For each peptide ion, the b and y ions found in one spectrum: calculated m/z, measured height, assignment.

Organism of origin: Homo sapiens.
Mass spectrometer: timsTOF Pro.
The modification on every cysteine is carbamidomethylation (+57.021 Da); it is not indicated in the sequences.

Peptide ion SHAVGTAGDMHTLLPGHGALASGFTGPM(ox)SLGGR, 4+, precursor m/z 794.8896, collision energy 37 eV
296.135:1000 (b3)
905.936:791 (b19++)
367.187:768 (y7++)
395.697:732 (y8++)
1143.558:663 (b24++)
639.798:610 (b13++)
636.313:558 (y6)
225.098:529 (b2)
796.358:436 (b9)
927.399:424 (b10)
1253.594:424 (y13)
1070.024:401 (b23++)
395.204:384 (b4)
893.439:384 (y19++)
1095.525:384 (y11)
402.246:366 (y4)
489.278:343 (y5)
1182.557:337 (y12)
1057.047:314 (y22++)
532.733:302 (b11++)
733.366:302 (y7)
790.388:302 (y8)
452.225:297 (b5)
1494.737:291 (y16)
446.221:279 (y9++)
1194.082:256 (b25++)
891.435:186 (y9)
1038.504:128 (y10)

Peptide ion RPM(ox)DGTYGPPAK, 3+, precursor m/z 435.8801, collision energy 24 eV
526.740:1000 (y10++)
632.340:426 (y6)
412.255:406 (y4)
516.224:406 (b4)
674.293:366 (b6)

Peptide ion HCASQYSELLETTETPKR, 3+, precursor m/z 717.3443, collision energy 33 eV
963.362:1000 (b8)
594.335:964 (y10++)
595.269:964 (b10++)
731.405:937 (y6)
538.727:891 (b9++)
584.225:891 (b5)
710.314:891 (b12++)
658.856:854 (y11++)
298.097:809 (b2)
417.664:700 (b7++)
369.134:682 (b3)
482.185:682 (b8++)
834.320:673 (b7)
1076.447:673 (b9)
961.495:664 (y8)
1006.983:646 (y17++)
400.267:636 (y3)
832.452:636 (y7)
747.288:591 (b6)
891.449:591 (y15++)
875.883:545 (b15++)
630.357:509 (y5)
416.730:491 (y7++)
1074.579:446 (y9)
374.148:418 (b6++)
501.314:364 (y4)
1318.573:209 (b11)
1649.711:200 (b14)
456.166:182 (b4)
537.793:82 (y9++)

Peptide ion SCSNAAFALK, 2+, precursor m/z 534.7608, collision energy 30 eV
478.302:1000 (y4)
981.482:864 (y9)
821.452:796 (y8)
734.420:660 (y7)
248.070:641 (b2)
549.340:622 (y5)
520.182:398 (b5)
335.102:184 (b3)

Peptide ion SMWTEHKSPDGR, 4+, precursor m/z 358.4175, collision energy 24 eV
444.220:1000 (y4)
659.347:916 (y6)
347.167:738 (y3)
232.140:692 (y2)
796.406:446 (y7)
531.252:415 (y5)

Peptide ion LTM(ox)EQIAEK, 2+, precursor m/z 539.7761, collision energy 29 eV
276.155:1000 (y2)
347.193:815 (y3)
460.277:769 (y4)
803.397:667 (b7)
619.276:565 (b5)
864.413:519 (y7)
491.217:509 (b4)
588.335:435 (y5)
717.378:213 (y6)
965.461:83 (y8)

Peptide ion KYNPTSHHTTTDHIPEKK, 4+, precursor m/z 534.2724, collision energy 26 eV
760.847:1000 (b13++)
501.303:847 (y4)
692.318:782 (b12++)
965.459:624 (b8)
376.227:618 (y6++)
251.155:541 (y4++)
275.208:494 (y2)
1066.506:418 (b9)
585.312:412 (y10++)
406.208:388 (b3)
404.250:359 (y3)
653.841:347 (y11++)
817.390:335 (b14++)
691.341:253 (b6)
614.387:229 (y5)
722.371:218 (y12++)
751.446:118 (y6)
828.400:106 (b7)

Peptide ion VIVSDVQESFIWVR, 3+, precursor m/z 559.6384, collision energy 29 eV
720.419:1000 (y5)
936.494:967 (y7)
460.267:918 (y3)
514.287:869 (b5)
573.351:836 (y4)
312.228:729 (b3)
807.451:713 (y6)
741.414:549 (b7)
613.356:524 (b6)
213.160:517 (b2)
404.229:148 (y6++)
1064.552:123 (y8)

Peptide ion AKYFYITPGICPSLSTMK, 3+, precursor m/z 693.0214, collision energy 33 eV
763.402:1000 (y7)
382.205:523 (y7++)
462.220:513 (y8++)
510.271:443 (b4)
749.874:440 (b13++)
521.274:429 (b9++)
595.799:342 (y11++)
466.233:319 (y4)
579.317:315 (y5)
786.419:282 (b6)
673.334:252 (b5)
646.323:232 (y12++)
1154.625:232 (b10)
887.466:211 (b7)
923.432:201 (y8)
1041.540:191 (b9)
577.816:188 (b10++)
379.201:185 (y3)
666.349:178 (y6)
706.358:168 (b12++)
1190.591:154 (y11)
900.455:138 (b16++)
337.171:121 (b5++)
1036.517:84 (y9)

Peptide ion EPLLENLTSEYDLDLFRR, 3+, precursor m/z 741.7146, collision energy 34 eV
613.812:1000 (y9++)
885.936:788 (y14++)
821.415:774 (y13++)
934.510:706 (y7)
707.852:699 (y11++)
819.484:665 (y6)
410.245:651 (y6++)
657.328:637 (y10++)
706.399:630 (y5)
296.190:616 (y4++)
764.394:589 (y12++)
942.479:445 (y15++)
809.440:425 (b7)
999.021:411 (y16++)
591.373:322 (y4)
453.271:281 (b4)
1097.574:247 (y8)
1313.648:82 (y10)

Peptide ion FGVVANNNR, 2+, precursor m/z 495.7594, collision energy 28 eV
588.285:1000 (y5)
786.422:542 (y7)
517.248:525 (y4)
687.353:491 (y6)
843.443:424 (y8)

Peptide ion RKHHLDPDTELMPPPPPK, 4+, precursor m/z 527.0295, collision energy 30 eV
632.377:1000 (y6)
438.271:985 (y4)
535.324:978 (y5)
615.305:866 (b10++)
394.220:843 (b6++)
244.166:828 (y2)
500.260:769 (b8++)
336.706:731 (b5++)
671.847:716 (b11++)
787.432:709 (b6)
341.218:627 (y3)
672.405:620 (b5)
999.512:515 (b8)
316.692:492 (y6++)
422.262:470 (b3)
763.417:388 (y7)
550.783:366 (b9++)
1229.602:187 (b10)

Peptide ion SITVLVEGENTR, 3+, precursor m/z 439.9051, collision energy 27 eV
302.171:1000 (b3)
559.296:1000 (y10++)
401.239:963 (b4)
917.469:915 (y8)
390.210:841 (y3)
804.385:817 (y7)
705.316:500 (y6)
576.274:134 (y5)

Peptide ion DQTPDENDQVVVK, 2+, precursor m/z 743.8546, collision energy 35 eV
444.318:1000 (y4)
1142.569:807 (y10)
244.093:746 (b2)
345.140:737 (b3)
1243.616:588 (y11)
687.404:509 (y6)
801.446:491 (y7)
345.250:438 (y3)
1142.460:202 (b10)
572.377:79 (y5)